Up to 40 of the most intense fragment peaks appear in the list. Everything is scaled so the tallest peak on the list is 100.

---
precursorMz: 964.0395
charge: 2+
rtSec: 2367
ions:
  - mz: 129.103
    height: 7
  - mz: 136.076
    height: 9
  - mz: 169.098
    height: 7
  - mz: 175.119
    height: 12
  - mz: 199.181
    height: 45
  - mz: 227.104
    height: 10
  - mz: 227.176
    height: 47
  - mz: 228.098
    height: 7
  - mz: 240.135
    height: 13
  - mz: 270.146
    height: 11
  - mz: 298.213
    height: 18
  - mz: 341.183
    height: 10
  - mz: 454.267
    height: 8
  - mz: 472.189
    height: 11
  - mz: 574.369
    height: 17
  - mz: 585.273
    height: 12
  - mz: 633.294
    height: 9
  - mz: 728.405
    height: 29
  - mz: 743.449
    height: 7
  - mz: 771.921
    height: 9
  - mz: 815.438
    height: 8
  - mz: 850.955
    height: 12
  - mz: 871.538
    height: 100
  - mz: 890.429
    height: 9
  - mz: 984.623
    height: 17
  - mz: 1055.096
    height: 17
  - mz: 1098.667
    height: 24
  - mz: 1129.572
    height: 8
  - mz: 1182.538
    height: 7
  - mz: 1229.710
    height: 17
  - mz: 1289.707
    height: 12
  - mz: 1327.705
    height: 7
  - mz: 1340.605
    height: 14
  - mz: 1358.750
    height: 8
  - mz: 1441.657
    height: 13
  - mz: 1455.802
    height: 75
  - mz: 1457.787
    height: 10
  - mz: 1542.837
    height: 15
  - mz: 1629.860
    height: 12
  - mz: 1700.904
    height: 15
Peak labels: y8 (871.538), y13 (1455.802), b2 (227.176), a2 (199.181), y13++ (728.405), y10 (1098.667), b3 (298.213), y9 (984.623), y5 (574.369), y11 (1229.710), y16 (1700.904), y14 (1542.837), int PEMNL (585.273), y15 (1629.860), y16++ (850.955), int PEMN (472.189), int PE (227.104), y14++ (771.921), b5-H2O (454.267), y12 (1358.750), y15++ (815.438), y1-H2O (129.103)
Ranked matches:
#1 IIASSPEMNLPTVSALRK	99%
Monoisotopic mass: 1926.0608 Da
Mass error: +1.9 ppm
Share of listed intensity explained: 74%
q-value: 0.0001
Protein: Pyrroline-5-carboxylate reductase 2 (PYCR2, Q96C36)
Location: 30-47
Taxon: Homo sapiens
Measured neutral mass: 1926.064 Da
Order not fixed by the main ion series: P11-V13, S14-K18

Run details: Organism(s): Homo sapiens. Conditions of this sample: strain: HEK293T; material: cells; treatment: bait: NME4. Proteolysis was carried out with trypsin. Acquired on Q Exactive HF with HCD.